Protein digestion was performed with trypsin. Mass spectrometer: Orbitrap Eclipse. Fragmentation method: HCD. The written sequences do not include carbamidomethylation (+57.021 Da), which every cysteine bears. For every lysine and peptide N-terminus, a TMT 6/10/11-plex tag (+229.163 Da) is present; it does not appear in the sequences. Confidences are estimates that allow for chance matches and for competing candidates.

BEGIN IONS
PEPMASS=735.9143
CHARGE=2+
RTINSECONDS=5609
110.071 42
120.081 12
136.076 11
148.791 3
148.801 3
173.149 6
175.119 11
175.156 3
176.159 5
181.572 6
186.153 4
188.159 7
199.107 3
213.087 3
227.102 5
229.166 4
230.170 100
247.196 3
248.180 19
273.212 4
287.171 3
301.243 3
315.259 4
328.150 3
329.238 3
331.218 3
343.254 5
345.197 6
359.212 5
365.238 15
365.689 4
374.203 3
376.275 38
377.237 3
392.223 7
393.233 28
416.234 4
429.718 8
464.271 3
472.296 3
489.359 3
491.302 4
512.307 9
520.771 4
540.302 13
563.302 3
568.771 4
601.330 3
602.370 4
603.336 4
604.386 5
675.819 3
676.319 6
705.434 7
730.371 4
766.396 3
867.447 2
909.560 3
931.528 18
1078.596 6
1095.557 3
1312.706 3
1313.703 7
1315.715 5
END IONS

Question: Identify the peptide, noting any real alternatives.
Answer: YFPETLDK
Chance of being right: 0.99

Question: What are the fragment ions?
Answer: 120.081 is imm. F; 136.076 is imm. Y; 230.170 is cleaved tag; 328.150 is internal PET; 365.238 is a(1); 376.275 is y(1); 393.233 is b(1); 491.302 is y(2); 512.307 is a(2); 540.302 is b(2); 604.386 is y(3); 705.434 is y(4); 766.396 is b(4); 867.447 is b(5); 931.528 is y(6); 1078.596 is y(7); 1095.557 is b(7)

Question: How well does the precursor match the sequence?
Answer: m/z (calc) = 735.9159; error = -2.1 ppm.